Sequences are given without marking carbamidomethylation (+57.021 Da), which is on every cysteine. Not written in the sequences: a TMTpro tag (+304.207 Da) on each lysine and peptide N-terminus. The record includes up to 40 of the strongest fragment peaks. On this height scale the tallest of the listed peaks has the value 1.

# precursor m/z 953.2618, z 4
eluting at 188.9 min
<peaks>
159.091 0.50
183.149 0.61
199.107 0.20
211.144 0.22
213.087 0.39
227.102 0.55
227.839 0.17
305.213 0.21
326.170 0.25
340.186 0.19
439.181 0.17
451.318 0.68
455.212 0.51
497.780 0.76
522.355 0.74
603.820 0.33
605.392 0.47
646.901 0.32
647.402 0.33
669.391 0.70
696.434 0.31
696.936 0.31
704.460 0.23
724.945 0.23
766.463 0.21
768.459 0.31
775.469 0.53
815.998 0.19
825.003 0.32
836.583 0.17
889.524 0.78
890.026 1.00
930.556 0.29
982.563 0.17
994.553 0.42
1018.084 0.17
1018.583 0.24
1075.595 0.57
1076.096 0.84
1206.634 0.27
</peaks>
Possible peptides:
1. VKVWGNVGTVEWADPIEDPDPEVM(+15.99)AK	0.99
Modified residues: oxidation on M24
Formula: C154[13C]21H272N34[15N]6O51S
Backbone bonds with an ion: 16 of 25
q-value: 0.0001
Residues the ladder does not order: V1-K2, V3-N6, P15-D18, P19-D20, P21-E22
Marked peaks:
imm(W) 159.091
internal-PI-CO 183.149
internal-PE-CO 199.107
internal-PI 211.144
internal-DP 213.087
internal-PE 227.102
whole tag 305.213
internal-DPI 326.170
internal-PIE 340.186
internal-PDPE 439.181
y1 451.318
internal-DPIE 455.212
y6²⁺ 497.780
y2 522.355
y8²⁺ 603.820
y3-CH4SO 605.392
b6²⁺ 646.901
b6²⁺ M+1 647.402
y3 669.391
b7²⁺ 696.434
b7²⁺ M+1 696.936
y4-CH4SO 704.460
b8²⁺ 724.945
b9-H2O²⁺ 766.463
y4 768.459
b9²⁺ 775.469
b10-H2O²⁺ 815.998
b10²⁺ 825.003
b2 836.583
b11²⁺ 889.524
b11²⁺ M+1 890.026
y6-CH4SO 930.556
b12²⁺ 982.563
y6 994.553
b13²⁺ 1018.084
b13²⁺ M+1 1018.583
b14²⁺ 1075.595
b14²⁺ M+1 1076.096
y8 1206.634

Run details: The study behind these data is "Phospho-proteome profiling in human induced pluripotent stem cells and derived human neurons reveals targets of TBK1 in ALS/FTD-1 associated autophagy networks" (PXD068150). The analysed material came from Homo sapiens. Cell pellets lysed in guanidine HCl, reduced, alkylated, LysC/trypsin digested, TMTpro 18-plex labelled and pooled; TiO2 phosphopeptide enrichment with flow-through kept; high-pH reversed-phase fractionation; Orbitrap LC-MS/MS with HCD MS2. Sample details: method: TMTpro 18-plex, Orbitrap HCD MS2. Proteolytic enzyme: trypsin. Precursors were fragmented using HCD.